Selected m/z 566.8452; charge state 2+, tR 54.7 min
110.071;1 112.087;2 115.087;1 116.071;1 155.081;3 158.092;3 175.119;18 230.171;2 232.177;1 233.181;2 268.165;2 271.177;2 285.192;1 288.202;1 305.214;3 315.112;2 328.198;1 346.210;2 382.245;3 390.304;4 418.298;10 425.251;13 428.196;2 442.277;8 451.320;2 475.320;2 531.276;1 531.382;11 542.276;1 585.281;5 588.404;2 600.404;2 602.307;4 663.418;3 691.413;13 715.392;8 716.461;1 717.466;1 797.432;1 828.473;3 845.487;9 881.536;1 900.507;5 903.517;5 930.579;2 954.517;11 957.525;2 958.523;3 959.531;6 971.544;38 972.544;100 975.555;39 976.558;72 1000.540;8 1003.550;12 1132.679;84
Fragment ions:
m/z 175.119: y1
m/z 288.202: y2
m/z 442.277: y4
m/z 602.307: y5
m/z 715.392: y6
m/z 418.298: b1
m/z 531.382: b2
m/z 691.413: b3
m/z 845.487: b5
m/z 158.092: y1-NH3
m/z 271.177: y2-NH3
m/z 328.198: y3-NH3
m/z 425.251: y4-NH3
m/z 585.281: y5-NH3
m/z 390.304: a1
m/z 663.418: a3
m/z 1132.679: parent
m/z 268.165: int(PGL)
m/z 315.112: int(C(cam)PG)
m/z 428.196: int(IC(cam)PG)
m/z 112.087: R-NH3 immonium
m/z 305.214: tag ion
Shortlist:
1. (tmtpro)-IIC(cam)PGLR | fairly confident, 90%
2. (tmtpro)-LLC(cam)PGLR | doubtful, 5%
These differ only by I and L, which have the same mass.
Modified residues: a TMTpro tag on the N-terminus and carbamidomethylation on C3; Mass error: -0.0 ppm; Explained intensity: 38%; Bond coverage: 5 of 6; Order not shown by the fragments: P4-G5

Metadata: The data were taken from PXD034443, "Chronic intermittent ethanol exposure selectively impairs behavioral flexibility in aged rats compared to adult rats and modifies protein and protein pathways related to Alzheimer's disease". The biological material was derived from Rattus norvegicus. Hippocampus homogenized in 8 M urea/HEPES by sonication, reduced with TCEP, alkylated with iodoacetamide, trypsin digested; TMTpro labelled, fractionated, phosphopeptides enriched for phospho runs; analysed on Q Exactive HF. The sample: material: hippocampus; time: aged (70 weeks old at start); tmt mix: ethanol gavage and water gavage rats; fraction: 14. Cleavage enzyme: trypsin. Mass spectrometer used: Q Exactive HF.